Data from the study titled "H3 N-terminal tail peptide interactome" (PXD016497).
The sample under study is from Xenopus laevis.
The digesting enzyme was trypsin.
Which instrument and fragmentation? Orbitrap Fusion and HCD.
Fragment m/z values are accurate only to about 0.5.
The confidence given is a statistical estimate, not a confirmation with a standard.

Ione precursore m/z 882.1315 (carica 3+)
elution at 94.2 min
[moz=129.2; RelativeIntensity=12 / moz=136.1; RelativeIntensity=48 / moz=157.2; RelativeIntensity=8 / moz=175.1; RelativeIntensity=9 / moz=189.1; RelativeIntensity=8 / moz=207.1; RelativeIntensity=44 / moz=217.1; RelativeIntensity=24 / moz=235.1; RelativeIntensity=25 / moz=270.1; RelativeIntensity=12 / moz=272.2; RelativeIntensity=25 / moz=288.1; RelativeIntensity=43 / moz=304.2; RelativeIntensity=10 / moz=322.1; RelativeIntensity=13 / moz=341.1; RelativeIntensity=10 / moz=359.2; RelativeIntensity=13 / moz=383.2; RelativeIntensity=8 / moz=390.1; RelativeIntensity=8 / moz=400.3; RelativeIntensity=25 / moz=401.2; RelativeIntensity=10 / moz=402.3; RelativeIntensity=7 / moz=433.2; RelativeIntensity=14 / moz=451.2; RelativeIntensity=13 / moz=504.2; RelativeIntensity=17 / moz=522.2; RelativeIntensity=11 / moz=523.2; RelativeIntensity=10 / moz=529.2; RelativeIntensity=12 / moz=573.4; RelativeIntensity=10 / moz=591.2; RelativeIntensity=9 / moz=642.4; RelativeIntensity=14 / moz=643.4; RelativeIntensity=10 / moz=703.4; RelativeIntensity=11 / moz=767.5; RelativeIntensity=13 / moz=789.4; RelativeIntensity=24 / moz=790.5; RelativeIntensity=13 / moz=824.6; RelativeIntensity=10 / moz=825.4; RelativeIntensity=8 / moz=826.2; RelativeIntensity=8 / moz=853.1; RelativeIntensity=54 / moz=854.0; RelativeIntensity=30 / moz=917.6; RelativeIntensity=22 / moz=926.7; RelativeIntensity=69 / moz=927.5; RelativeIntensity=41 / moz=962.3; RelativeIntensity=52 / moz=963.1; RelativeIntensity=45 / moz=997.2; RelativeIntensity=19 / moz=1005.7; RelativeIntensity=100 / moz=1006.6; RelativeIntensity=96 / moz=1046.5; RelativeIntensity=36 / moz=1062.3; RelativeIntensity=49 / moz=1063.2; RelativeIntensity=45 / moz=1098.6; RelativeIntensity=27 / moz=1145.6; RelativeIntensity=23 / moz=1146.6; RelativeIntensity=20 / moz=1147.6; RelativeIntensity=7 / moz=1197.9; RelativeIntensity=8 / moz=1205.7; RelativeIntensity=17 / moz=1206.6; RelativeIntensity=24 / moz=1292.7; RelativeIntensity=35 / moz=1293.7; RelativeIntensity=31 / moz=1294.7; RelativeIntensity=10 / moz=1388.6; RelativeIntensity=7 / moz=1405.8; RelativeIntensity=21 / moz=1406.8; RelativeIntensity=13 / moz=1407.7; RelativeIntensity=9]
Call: AYSEALSAFGNGALFVEKFIEKPR (prob. 99%)
Chemical formula: C123H186N30O35; Theoretical neutral mass: 2643.3697 Da; Precursor error: +1.1 ppm; Matched intensity: 64%; Cleavages seen: 21 of 23; Measured neutral mass: 2643.373 Da; Order not shown by the fragments: A1-Y2, G12-A13
Peaks accounted for: imm Y 136.1, y1-H2O 157.2, y1 175.1, a2 207.1, b2-H2O 217.1, b2 235.1, y2 272.2, b3 322.1, y3-NH3 383.2, y3 400.3, b4-H2O 433.2, b4 451.2, b5-H2O 504.2, b5 522.2, y4 529.2, y9^2 573.4, y5 642.4, y11^2 703.4, y13^2 767.5, y6 789.4, y6 iso1 790.5, y14^2 824.6, y15^2 853.1, y7 917.6, y16^2 926.7, y17^2 962.3, y18^2 1005.7, y8 1046.5, y19^2 1062.3, y9 1145.6, y9 iso1 1146.6, y22^2 1205.7, y10 1292.7, y10 iso1 1293.7, y11-NH3 1388.6, y11 1405.8, y11 iso1 1406.8